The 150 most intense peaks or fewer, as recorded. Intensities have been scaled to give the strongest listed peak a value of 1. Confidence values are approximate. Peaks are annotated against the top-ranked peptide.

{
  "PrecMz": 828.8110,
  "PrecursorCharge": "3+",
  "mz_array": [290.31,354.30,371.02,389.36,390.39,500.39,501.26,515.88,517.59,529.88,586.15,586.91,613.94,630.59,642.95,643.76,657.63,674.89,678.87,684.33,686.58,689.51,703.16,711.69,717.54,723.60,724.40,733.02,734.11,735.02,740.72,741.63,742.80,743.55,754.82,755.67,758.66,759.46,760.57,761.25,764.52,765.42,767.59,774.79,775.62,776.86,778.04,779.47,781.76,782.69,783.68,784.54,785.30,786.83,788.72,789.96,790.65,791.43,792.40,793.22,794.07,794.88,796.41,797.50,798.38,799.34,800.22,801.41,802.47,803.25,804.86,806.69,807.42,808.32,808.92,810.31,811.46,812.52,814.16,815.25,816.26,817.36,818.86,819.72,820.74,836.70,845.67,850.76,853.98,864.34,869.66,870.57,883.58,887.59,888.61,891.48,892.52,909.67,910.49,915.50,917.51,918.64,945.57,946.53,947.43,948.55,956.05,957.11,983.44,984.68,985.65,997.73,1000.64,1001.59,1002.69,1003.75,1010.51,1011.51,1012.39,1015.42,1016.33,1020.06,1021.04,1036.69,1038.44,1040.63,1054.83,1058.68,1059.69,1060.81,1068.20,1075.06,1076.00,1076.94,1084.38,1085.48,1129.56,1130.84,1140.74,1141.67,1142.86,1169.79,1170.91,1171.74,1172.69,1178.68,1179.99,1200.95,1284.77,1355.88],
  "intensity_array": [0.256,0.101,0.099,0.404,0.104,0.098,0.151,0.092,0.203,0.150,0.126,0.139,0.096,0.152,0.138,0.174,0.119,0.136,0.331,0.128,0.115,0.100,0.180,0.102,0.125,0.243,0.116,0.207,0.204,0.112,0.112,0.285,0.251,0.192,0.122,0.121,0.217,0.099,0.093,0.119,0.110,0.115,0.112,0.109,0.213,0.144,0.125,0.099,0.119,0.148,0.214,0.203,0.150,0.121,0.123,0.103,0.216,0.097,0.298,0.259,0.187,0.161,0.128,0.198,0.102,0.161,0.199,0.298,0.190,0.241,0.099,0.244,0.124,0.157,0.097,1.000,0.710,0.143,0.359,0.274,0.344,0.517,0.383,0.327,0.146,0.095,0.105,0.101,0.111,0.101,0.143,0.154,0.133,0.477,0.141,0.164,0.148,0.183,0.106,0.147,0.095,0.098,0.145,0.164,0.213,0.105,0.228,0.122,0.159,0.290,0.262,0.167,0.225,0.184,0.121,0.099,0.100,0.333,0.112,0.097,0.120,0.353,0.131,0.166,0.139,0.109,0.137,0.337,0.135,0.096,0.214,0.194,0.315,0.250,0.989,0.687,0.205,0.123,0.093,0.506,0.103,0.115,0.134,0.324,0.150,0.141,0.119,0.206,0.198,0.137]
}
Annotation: y4+ = 389.36, y8+ = 887.59, y9+ = 1000.64, y12++ = 657.63, y18++ = 1020.06, y19++ = 1084.38, y20++ = 1140.74, b6+ = 817.36, b7+ = 945.57, b8+ = 1058.68, b9+ = 1171.74, b10+ = 1284.77, b10++ = 642.95, b11+ = 1355.88, b11++ = 678.87, b16++ = 984.68, b20++ = 1169.79, y5-NH3+ = 500.39, y8-NH3+ = 870.57, a2+ = 290.31, y4+ M+1 = 390.39, y8+ M+1 = 888.61, b8+ M+1 = 1059.69, b9+ M+1 = 1172.69
Assignment: [Carbamidomethyl]-FLEQQNKILLAELEQLKGQGK
How sure: fair
Neutral mass: 2483.411 Da

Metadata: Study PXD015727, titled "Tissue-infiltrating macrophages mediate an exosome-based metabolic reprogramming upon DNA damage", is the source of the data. The sample analysed here came from Mus musculus. Conditions of this sample: run type: fraction series; material: bone marrow-derived macrophage conditioned medium; medium: serum-free medium; time: 24 hours culture; extract: SDS-PAGE gel slices, in-gel trypsin digest. Digested with trypsin. Recorded on LTQ Orbitrap. Fragment tolerance: 0.5 m/z.